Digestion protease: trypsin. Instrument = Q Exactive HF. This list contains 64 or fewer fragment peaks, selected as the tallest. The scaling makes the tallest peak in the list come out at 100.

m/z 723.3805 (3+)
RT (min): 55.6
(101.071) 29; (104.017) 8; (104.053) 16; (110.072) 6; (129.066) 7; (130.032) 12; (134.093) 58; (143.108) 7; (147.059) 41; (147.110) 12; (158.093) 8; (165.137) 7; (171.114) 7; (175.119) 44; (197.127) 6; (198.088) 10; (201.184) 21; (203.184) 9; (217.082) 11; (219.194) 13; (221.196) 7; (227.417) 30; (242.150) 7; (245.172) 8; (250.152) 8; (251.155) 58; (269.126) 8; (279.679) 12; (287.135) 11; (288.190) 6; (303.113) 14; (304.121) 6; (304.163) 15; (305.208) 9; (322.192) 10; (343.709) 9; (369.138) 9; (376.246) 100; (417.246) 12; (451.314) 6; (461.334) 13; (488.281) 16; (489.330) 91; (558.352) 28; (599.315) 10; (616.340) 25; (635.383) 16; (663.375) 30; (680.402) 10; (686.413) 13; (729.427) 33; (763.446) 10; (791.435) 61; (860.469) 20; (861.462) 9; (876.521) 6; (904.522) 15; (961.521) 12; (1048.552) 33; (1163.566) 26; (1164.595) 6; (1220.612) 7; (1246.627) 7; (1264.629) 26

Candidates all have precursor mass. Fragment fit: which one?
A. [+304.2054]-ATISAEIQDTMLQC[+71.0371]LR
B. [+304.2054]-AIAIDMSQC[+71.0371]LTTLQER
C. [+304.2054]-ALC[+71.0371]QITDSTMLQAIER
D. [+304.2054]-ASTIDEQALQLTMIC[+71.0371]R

Answer: C ([+304.2054]-ALC[+71.0371]QITDSTMLQAIER).

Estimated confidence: highly likely
Ions assigned:
ion	m/z
y1	175.119
y2	304.163
y3	417.246
y4	488.281
y5	616.340
y6	729.427
y7	860.469
y8	961.521
y9	1048.552
y10	1163.566
y11	1264.629
b1	376.246
b2	489.330
b3	663.375
b4	791.435
b5	904.522
y1-NH3	158.093
y2-NH3	287.135
y5-NH3	599.315
y11-H2O	1246.627
a2	461.334
a3	635.383
a4	763.446
a5	876.521
internal TD	217.082
internal QI	242.150
internal C[+71.0371]Q	303.113
imm. Q	101.071
imm. M	104.053